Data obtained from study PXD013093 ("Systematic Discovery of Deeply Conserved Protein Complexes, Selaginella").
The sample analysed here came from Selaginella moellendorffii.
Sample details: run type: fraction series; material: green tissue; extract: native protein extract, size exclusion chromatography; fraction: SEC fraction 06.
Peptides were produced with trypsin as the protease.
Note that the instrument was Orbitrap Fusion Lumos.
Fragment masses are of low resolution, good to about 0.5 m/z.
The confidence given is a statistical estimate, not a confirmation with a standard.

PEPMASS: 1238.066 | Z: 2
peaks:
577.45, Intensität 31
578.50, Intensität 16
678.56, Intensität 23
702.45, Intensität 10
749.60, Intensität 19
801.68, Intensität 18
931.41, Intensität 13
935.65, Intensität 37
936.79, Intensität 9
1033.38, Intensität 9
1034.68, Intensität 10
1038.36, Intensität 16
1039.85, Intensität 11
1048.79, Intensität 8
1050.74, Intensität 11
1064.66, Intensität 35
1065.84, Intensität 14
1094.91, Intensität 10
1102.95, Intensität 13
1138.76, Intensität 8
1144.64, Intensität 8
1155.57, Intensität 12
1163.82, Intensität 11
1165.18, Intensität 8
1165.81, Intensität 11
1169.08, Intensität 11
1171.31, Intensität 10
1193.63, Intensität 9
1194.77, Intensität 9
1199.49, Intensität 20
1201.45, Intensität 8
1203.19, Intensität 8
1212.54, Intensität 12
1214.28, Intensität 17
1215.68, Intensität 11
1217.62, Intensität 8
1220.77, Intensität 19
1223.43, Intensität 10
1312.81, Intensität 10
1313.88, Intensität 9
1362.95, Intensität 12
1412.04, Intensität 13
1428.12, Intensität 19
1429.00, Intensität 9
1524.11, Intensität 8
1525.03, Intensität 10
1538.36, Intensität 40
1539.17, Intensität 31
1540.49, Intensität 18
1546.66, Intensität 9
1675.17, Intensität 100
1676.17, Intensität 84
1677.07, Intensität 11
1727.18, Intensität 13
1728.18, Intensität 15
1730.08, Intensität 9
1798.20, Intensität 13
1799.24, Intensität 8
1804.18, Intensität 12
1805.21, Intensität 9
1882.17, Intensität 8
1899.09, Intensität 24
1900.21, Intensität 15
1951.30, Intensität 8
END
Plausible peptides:
  YVDFFEPNTQAVEWATPW[Dioxidation]SR [85%]
Modified residues: dioxidation on W18
Formula: C115H155N27O35
Backbone bonds with an ion: 10 of 19
Protein match: Chlorophyll a-b binding protein, chloroplastic (Lhcb6-1, D8SRZ1)
Position in protein: 162-181
Taxon: Selaginella moellendorffii
Measured neutral mass: 2474.117 Da
Order not fixed by the main ion series: Y1-F4, P7-T9, Q10-A11, P17-R20
Assigned peaks: 577.45 [y4+] | 678.56 [y5+] | 749.60 [y6+] | 935.65 [y7+] | 1064.66 [y8+] | 1163.82 [y9+] | 1362.95 [y11+] | 1675.17 [y14+] | 1804.18 [y15+] | 1951.30 [y16+] | 801.68 [b6+] | 1312.81 [b11+] | 1899.09 [b16+] | 578.50 [y4+ 13C] | 936.79 [y7+ 13C] | 1065.84 [y8+ 13C] | 1313.88 [b11+ 13C] | 1676.17 [y14+ 13C] | 1805.21 [y15+ 13C] | 1900.21 [b16+ 13C]